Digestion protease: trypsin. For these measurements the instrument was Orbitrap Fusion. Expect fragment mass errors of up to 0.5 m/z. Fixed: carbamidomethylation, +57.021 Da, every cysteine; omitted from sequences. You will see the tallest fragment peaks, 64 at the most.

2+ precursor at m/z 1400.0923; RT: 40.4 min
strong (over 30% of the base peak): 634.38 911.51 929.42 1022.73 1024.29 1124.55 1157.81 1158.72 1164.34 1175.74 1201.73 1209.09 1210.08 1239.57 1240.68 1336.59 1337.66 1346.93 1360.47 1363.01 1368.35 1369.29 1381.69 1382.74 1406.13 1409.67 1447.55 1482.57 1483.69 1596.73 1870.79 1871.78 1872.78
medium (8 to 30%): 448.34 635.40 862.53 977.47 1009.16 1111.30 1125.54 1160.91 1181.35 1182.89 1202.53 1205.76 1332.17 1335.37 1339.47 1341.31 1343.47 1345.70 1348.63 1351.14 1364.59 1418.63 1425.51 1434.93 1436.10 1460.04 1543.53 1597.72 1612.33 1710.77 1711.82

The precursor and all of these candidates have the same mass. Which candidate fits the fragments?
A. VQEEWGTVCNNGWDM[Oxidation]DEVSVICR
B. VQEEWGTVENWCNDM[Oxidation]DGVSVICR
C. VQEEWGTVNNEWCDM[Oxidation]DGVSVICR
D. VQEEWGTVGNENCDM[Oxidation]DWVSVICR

A, sequence VQEEWGTVCNNGWDM[Oxidation]DEVSVICR. b and y ions matched to peaks: 13 for A, 5 for B, 5 for C and 7 for D.

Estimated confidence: 99%
Peak identities: {"y3+": 448.34, "y5+": 634.38, "y7+": 862.53, "y8+": 977.47, "y9+": 1124.55, "y10+": 1239.57, "y11+": 1425.51, "y12+": 1482.57, "y13+": 1596.73, "y14+": 1710.77, "y15+": 1870.79, "y19++": 1157.81, "b8+": 929.42, "b8-H2O+": 911.51, "y5+ isotope": 635.40, "y9+ isotope": 1125.54, "y10+ isotope": 1240.68, "y12+ isotope": 1483.69, "y13+ isotope": 1597.72, "y14+ isotope": 1711.82, "y15+ isotope": 1871.78}